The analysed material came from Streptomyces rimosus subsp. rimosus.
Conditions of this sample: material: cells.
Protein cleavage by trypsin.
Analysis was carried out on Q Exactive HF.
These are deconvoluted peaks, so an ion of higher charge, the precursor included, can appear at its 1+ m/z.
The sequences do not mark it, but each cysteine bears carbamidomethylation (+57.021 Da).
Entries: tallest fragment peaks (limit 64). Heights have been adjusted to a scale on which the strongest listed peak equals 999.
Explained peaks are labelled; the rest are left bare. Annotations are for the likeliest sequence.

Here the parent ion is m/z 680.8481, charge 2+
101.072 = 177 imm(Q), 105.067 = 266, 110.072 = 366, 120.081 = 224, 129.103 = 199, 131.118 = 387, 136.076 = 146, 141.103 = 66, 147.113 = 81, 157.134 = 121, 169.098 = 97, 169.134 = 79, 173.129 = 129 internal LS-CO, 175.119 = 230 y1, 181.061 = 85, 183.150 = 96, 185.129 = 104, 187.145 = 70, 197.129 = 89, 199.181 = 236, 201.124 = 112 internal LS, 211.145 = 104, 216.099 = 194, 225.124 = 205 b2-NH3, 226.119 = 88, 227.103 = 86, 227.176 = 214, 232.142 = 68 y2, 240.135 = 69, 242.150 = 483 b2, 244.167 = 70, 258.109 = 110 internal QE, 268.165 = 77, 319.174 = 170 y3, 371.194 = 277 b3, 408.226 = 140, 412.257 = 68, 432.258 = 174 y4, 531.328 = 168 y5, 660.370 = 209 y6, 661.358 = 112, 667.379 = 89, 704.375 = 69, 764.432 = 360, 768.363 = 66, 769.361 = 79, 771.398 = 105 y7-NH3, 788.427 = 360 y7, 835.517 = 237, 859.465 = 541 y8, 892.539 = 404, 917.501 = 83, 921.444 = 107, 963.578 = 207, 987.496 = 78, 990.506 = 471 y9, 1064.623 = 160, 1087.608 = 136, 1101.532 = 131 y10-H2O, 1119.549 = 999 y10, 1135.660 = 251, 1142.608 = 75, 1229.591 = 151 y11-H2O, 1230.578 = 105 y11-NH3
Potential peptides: {"LQEMAQEVLSGR": "almost certain"}
Elemental formula: C56H97N17O20S
Theoretical neutral mass: 1359.6816 Da
Precursor mass error: -0.0 ppm
Explained intensity: 46%
Bonds covered: 10 of 11
From protein: Uncharacterized protein (SRIMR7_10575, A0ABY3YZ62)
Residues: 48-59
Species: Streptomyces rimosus
Measured neutral mass: 1359.682 Da
Order taken from the database: L1-Q2